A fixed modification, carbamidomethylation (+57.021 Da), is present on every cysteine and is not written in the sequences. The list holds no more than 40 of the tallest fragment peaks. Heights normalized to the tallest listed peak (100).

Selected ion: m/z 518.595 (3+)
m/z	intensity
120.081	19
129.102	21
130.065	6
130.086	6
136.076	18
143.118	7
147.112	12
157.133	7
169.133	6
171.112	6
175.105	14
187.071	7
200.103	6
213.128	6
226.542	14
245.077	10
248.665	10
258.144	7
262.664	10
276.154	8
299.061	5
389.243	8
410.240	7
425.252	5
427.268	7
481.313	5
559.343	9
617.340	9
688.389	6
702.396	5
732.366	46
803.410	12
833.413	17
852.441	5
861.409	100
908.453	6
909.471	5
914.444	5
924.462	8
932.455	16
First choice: AQEFGLTNNRFEK
Reliability: 0.80
Other contenders: none in contention
Observed mass: 1552.763 Da
Annotated peaks: 861.409 b8, 129.102 y1-H2O, 120.081 F immonium, 833.413 a8, 147.112 y1, 276.154 y2, 258.144 y2-H2O, 130.086 y1-NH3, 200.103 b2, 908.453 y7

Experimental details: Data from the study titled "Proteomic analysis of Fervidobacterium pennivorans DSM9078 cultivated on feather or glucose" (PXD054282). Sample origin: Fervidobacterium pennivorans DSM 9078. The sample: strain: DSM 9078; genome: CP003260. The digest was prepared with trypsin. Run on Orbitrap Exploris 480.